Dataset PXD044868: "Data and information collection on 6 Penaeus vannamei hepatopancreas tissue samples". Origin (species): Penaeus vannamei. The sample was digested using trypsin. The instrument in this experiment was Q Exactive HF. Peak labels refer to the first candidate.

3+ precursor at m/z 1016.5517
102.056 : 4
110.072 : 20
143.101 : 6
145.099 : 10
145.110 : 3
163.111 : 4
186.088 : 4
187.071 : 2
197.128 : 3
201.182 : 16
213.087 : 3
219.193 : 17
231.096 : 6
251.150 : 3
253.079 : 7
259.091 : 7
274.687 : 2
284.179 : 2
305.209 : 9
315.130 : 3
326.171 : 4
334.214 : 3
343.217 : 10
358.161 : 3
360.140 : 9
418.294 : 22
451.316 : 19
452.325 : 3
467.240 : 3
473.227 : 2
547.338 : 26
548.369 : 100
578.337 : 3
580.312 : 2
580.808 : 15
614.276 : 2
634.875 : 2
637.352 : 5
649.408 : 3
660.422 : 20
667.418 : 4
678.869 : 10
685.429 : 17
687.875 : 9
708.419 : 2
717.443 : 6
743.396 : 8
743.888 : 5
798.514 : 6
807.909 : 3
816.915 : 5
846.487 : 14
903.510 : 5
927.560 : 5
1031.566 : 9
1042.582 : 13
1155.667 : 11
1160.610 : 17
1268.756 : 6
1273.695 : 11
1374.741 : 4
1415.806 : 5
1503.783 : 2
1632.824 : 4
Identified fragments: 451.316 -> y1, 548.369 -> y2, 274.687 -> y2^2, 685.429 -> y3, 343.217 -> y3^2, 798.514 -> y4, 927.560 -> y5, 1042.582 -> y6, 1155.667 -> y7, 578.337 -> y7^2, 1268.756 -> y8, 634.875 -> y8^2, 1415.806 -> y9, 708.419 -> y9^2, 418.294 -> b1, 547.338 -> b2, 660.422 -> b3, 717.443 -> b4, 846.487 -> b5, 903.510 -> b6, 1031.566 -> b7, 1160.610 -> b8, 1273.695 -> b9, 1374.741 -> b10, 1503.783 -> b11, 1632.824 -> b12, 667.418 -> y3-18, 186.088 -> int. GQ, 187.071 -> int. GE, 213.087 -> int. TE-18, 231.096 -> int. TE, 251.150 -> int. IH, 259.091 -> int. EE, 315.130 -> int. EGQ, 358.161 -> int. LDE, 360.140 -> int. TEE, 473.227 -> int. ELTE, 102.056 -> E immonium, 110.072 -> H immonium, 305.209 -> cleaved tag
First choice: (itraq8)-LEIGEGQELTEEFLLDEIHPK(itraq8)
Assignment confidence: 99%
PTMs: an iTRAQ 8-plex tag on the N-terminus and an iTRAQ 8-plex tag on K21
Molecular formula: C123[13C]14H219N31[15N]2O44
Calculated mass: 3046.6324 Da
Error: +0.3 ppm
Share of listed intensity explained: 74%
From protein: Twinfilin (C7M84_013451, A0A3R7M6G1)
Location: 267-287
Organism: Penaeus vannamei
Observed mass: 3046.633 Da
Order not shown by the fragments: none